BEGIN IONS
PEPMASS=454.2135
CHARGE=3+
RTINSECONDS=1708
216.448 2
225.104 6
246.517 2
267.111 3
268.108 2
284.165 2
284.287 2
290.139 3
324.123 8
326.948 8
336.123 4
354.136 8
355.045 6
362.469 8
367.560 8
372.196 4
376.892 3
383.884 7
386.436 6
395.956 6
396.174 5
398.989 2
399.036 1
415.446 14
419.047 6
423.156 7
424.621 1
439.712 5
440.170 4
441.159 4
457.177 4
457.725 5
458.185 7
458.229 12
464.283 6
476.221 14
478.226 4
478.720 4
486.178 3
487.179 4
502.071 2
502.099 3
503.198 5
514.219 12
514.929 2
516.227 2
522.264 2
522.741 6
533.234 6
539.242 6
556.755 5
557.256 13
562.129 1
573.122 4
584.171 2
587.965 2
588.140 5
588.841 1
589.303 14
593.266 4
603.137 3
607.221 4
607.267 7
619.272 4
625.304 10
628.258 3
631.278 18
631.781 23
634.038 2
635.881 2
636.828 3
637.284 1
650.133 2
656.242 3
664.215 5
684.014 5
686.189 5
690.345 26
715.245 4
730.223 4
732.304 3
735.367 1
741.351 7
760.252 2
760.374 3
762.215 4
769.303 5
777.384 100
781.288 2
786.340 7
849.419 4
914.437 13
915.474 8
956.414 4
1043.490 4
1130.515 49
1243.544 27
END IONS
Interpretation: VMSEHSTLWDR (prob. 0.99)
Mods: none
Chemical formula: C58H89N17O19S
Monoisotopic mass: 1359.6241 Da
Mass error: -4.0 ppm
Explained intensity: 45%
Bonds covered: 9 of 10
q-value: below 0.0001
Precursor neutral mass: 1359.619 Da
Residues whose order the peaks leave open: D10-R11
Matched peaks:
290.139 → y2
354.136 → int(SEH)
457.725 → y7++
476.221 → y3
556.755 → y9-H2O++
589.303 → y4
631.278 → y10++
631.781 → y10++ iso1
690.345 → y5
777.384 → y6
914.437 → y7
1043.490 → y8
1130.515 → y9
1243.544 → y10-H2O

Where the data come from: The sample comes from Bos taurus. Sample details: material: pool of 4 embryos; time: 4-6 cell stage. Enzyme: trypsin. What were the spectra measured on? timsTOF.